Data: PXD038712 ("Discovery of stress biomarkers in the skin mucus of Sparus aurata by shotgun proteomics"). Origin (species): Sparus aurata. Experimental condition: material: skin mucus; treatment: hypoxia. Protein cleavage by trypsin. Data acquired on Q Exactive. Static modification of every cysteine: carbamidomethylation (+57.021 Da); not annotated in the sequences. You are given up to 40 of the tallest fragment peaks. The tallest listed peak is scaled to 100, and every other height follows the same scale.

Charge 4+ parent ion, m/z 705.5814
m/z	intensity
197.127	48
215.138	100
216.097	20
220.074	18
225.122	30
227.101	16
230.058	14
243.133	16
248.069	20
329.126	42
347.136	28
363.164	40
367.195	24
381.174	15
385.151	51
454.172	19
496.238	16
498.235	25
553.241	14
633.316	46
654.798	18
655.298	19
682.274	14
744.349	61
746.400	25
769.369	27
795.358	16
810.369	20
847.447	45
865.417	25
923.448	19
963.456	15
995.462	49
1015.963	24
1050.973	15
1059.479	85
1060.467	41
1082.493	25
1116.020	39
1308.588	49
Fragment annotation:
- y3, 367.195
- y4, 496.238
- y7, 769.369
- y9, 995.462
- y9 2+, 498.235
- y10, 1082.493
- y12, 1308.588
- y12 2+, 654.798
- y16 2+, 865.417
- y19 2+, 1015.963
- y20 2+, 1059.479
- y21 2+, 1116.020
- y21 3+, 744.349
- b2, 243.133
- y20-NH3 2+, 1050.973
- b2-H2O, 225.122
- b3-H2O, 385.151
- a2, 215.138
- int CS-CO, 220.074
- int PE, 227.101
- int CS-H2O, 230.058
- int CS, 248.069
- int CSV-H2O, 329.126
- int CSV, 347.136
- y12 2+ 13C, 655.298
Proposed peptide: ELCSVISADDHGVKPESPESSVEGYK
Probability: 90%
PTMs: only the fixed ones
Chemical formula: C119H187N31O46S
Theoretical neutral mass: 2818.2967 Da
Explained intensity: 68%
Backbone bonds with an ion: 11 of 25
Protein: 2',3'-cyclic-nucleotide 3'-phosphodiesterase (cnp, A0A671XM69)
Position in protein: 390-415
Taxon: Sparus aurata
Precursor neutral mass: 2818.296 Da